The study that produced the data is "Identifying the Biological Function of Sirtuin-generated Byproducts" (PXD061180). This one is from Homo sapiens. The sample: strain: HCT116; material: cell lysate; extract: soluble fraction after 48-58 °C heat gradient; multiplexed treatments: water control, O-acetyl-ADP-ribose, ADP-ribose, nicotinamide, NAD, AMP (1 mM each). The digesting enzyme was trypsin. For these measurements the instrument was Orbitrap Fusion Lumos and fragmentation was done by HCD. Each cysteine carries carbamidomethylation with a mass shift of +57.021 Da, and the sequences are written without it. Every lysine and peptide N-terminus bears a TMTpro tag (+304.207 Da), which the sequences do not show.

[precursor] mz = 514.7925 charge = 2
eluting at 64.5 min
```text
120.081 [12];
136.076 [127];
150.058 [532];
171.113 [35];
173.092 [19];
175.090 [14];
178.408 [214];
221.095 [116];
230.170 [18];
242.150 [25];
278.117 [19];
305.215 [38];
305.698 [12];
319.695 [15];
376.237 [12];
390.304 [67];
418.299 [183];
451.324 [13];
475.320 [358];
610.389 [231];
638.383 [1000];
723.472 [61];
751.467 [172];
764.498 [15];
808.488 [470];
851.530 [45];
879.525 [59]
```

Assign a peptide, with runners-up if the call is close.
IGYLGAM (0.99)

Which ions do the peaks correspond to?
150.058 y1, 221.095 y2, 278.117 y3, 418.299 b1, 475.320 b2, 638.383 b3, 751.467 b4, 808.488 b5, 879.525 b6, 390.304 a1, 610.389 a3, 723.472 a4, 851.530 a6, 171.113 internal-LG, 242.150 internal-LGA, 136.076 imm Y, 305.215 tag ion